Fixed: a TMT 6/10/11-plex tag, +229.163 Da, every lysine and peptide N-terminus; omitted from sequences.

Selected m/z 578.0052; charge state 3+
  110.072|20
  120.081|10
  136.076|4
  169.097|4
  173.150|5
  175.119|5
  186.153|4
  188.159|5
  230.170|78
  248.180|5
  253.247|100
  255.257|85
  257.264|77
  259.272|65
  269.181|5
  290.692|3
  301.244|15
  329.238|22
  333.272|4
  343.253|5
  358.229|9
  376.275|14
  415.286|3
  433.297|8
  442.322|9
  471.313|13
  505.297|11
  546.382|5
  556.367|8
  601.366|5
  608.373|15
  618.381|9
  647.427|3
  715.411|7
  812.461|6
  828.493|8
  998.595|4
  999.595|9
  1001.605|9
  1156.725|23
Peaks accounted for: 376.275 (y1), 343.253 (b1), 471.313 (b2), 608.373 (b3), 812.461 (b5), 110.072 (imm H), 120.081 (imm F), 230.170 (intact tag)
Sequences that fit:
* LQHFGVIMSNK | very likely
Chemical formula: C73[13C]8H132N18[15N]2O19S | Calculated monoisotopic mass: 1730.9907 Da | Explained intensity: 23% | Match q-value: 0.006 | From protein: Protein-L-isoaspartate O-methyltransferase (KIW84_053486, A0A9D4WQK1) | Protein positions: 80-90

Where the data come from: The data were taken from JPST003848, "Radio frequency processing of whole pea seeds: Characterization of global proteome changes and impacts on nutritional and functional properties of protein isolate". Organism of origin: Lathyrus oleraceus subsp. oleraceus. The sample: material: seed protein isolate. The digestion used trypsin. The instrument used was Q Exactive.